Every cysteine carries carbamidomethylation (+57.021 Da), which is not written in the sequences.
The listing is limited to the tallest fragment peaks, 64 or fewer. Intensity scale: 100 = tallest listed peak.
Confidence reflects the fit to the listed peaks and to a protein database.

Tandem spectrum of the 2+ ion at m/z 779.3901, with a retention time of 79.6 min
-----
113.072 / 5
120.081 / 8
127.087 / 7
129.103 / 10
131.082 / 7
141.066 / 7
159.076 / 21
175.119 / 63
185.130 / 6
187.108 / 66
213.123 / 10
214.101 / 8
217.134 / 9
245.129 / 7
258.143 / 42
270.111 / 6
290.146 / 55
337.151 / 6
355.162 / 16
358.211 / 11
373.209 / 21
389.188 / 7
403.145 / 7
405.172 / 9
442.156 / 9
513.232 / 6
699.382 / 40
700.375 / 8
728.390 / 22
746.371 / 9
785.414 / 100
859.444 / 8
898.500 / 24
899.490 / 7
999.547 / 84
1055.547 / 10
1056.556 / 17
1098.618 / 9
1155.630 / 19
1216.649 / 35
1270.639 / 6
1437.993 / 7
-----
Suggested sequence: GTEDGVTIGPLIDDR (confidence 99%)
Mods: none
Calculated monoisotopic mass: 1556.7682 Da
Precursor error: -1.6 ppm
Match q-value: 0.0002
Neutral mass: 1556.766 Da
Residues whose order the peaks leave open: G1-T2, E3-D4, P10-I12
Fragment ions: 175.12 [y1] | 290.15 [y2] | 405.17 [y3] | 728.39 [y6] | 785.41 [y7] | 898.50 [y8] | 999.55 [y9] | 1098.62 [y10] | 1155.63 [y11] | 159.08 [b2] | 403.15 [b4] | 141.07 [b2-H2O] | 270.11 [b3-H2O] | 442.16 [b5-H2O] | 131.08 [a2] | 258.14 [int. GVT]

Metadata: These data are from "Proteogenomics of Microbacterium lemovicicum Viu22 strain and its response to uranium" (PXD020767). The sample analysed here came from Microbacterium sp. LEw-1055. The sample: strain: Viu22. Cleavage enzyme: trypsin. MS used: Q Exactive HF.